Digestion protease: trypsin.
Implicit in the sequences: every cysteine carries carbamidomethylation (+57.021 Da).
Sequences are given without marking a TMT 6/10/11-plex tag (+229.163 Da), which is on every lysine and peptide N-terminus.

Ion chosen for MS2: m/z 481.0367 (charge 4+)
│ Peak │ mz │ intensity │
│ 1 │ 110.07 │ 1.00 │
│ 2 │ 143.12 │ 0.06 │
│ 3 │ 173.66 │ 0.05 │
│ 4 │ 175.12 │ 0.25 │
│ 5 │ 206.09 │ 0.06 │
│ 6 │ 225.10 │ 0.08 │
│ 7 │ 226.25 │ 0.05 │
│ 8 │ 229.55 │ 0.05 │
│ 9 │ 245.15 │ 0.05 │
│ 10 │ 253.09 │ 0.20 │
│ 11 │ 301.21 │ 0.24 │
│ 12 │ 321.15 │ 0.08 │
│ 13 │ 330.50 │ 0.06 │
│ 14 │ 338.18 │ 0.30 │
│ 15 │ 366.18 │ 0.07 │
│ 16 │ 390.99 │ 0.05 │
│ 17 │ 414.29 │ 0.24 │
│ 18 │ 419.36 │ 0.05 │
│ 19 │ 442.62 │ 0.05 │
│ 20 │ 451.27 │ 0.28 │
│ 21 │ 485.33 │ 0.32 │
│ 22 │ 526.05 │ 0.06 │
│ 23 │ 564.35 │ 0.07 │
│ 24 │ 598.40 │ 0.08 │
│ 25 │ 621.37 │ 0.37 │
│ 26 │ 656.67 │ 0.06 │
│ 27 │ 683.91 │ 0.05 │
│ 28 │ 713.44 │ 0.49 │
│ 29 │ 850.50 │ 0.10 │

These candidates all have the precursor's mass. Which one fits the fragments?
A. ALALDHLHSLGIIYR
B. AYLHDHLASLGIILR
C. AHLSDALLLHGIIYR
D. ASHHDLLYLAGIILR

The peptide is ALALDHLHSLGIIYR (A).

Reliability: 0.99
Ions assigned:
| m/z | ion |
|---|---|
| 175.12 | y1+ |
| 338.18 | y2+ |
| 451.27 | y3+ |
| 564.35 | y4+ |
| 621.37 | y5+ |
| 301.21 | b1+ |
| 414.29 | b2+ |
| 485.33 | b3+ |
| 713.44 | b5+ |
| 850.50 | b6+ |
| 321.15 | y2-NH3+ |
| 225.10 | internal-HS |
| 253.09 | internal-DH |
| 366.18 | internal-LDH |
| 110.07 | H immonium |